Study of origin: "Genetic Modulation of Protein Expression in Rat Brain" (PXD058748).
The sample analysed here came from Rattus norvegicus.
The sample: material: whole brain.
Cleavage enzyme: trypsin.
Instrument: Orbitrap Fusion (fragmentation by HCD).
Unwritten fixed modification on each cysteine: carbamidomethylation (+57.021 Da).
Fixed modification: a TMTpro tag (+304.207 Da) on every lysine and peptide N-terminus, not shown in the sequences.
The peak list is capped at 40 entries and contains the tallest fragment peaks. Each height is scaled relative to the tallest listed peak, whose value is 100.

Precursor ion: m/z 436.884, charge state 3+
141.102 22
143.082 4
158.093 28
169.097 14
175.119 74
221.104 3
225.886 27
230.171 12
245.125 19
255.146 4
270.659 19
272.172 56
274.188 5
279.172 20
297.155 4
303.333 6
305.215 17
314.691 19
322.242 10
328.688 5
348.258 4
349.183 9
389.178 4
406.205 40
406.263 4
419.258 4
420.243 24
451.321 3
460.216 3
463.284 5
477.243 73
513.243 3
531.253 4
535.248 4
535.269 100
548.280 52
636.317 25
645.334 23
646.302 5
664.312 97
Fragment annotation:
y1 175.119
y3 349.183
y4 406.205
y5 477.243
y6 548.280
y7 645.334
b1 420.243
b2 535.269
b3 664.312
y1-NH3 158.093
y2-NH3 245.125
y4-NH3 389.178
y5-NH3 460.216
y6-NH3 531.253
b3-H2O 646.302
a3 636.317
PA-CO internal 141.102
AA internal 143.082
PA internal 169.097
PAAG internal 297.155
tag ion 305.215
Match: DDEPAAGSSR
Confidence in the match: 99%
Could also be: none
Theoretical neutral mass: 1307.6278 Da | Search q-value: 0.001 | Source protein: Rab11 family-interacting protein 5 (Rab11fip5, A0A0G2K1W1) | Residues: 6-15 | Observed mass: 1307.630 Da | Residues the ladder does not order: none